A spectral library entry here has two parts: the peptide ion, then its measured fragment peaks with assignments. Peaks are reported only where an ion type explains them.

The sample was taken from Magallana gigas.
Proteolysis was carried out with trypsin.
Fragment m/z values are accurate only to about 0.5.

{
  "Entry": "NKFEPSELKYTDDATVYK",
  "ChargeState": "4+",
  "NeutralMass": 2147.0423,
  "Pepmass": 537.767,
  "peakList": [[409.32,38.1,"y3"],[510.27,94.3,"y4"],[511.26,38.0,"y4+i"],[519.21,61.5,"b4"],[696.46,19.6,"y6"],[784.51,100.0,"b13^2"]]
}
Est. probability: 0.99

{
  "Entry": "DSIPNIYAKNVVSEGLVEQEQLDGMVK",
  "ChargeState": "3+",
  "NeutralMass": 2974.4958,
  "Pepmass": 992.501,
  "peakList": [[662.50,19.4,"y6"],[790.57,20.9,"y7"],[851.18,28.0,"b16^2"],[900.63,84.9,"b17^2"],[919.48,41.5,"y8"],[920.56,17.7,"y8+i"],[1047.48,24.1,"y9"],[1176.63,50.8,"y10"],[1177.64,19.5,"y10+i"],[1271.82,21.3,"b23^2"],[1275.71,22.2,"y11"],[1300.52,30.7,"b24^2"],[1314.78,34.0,"b12"],[1331.02,100.0,"y24^2"],[1365.82,35.4,"b25^2"],[1415.42,53.7,"b26^2"]]
}
Est. probability: 0.99